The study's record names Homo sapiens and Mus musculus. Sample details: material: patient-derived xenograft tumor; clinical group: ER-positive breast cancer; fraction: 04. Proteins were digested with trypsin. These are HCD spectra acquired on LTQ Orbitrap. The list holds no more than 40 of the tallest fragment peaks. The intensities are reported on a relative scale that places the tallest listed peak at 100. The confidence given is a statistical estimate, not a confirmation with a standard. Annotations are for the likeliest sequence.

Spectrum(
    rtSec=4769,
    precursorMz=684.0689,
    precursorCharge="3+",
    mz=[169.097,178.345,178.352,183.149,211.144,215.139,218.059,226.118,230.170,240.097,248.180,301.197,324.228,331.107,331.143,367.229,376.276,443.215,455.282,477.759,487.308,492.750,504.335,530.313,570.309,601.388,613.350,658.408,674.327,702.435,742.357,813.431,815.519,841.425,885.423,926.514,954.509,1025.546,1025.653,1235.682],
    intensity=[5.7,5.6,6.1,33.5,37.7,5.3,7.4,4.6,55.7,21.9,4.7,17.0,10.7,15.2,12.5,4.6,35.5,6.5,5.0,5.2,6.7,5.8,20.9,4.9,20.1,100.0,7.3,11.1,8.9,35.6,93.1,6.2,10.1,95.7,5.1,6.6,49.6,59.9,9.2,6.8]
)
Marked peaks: {"int. AP": 169.097, "int. PL-CO": 183.149, "int. PL": 211.144, "int. IT": 215.139, "int. PQ": 226.118, "whole tag": 230.170, "y3^2": 301.197, "int. PLI": 324.228, "y1": 376.276, "b2": 455.282, "y2-NH3": 487.308, "y2": 504.335, "b3": 570.309, "y3": 601.388, "y4": 702.435, "b5": 742.357, "a6": 813.431, "y5": 815.519, "b6": 841.425, "a7": 926.514, "b7": 954.509, "b8": 1025.546, "y7": 1025.653, "b10": 1235.682}
Rank 1: (tmt)-PQDGDVIAPLITPQK(tmt) (confident)
Modified residues: a TMT 6/10/11-plex tag on the N-terminus and a TMT 6/10/11-plex tag on K15; Elemental formula: C87[13C]8H158N20[15N]2O27; Error: -1.3 ppm; Matched intensity: 85%; Cleavages seen: 11 of 14; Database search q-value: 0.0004; Observed mass: 2049.185 Da; Residues the ladder does not order: P1-Q2, G4-D5, P9-L10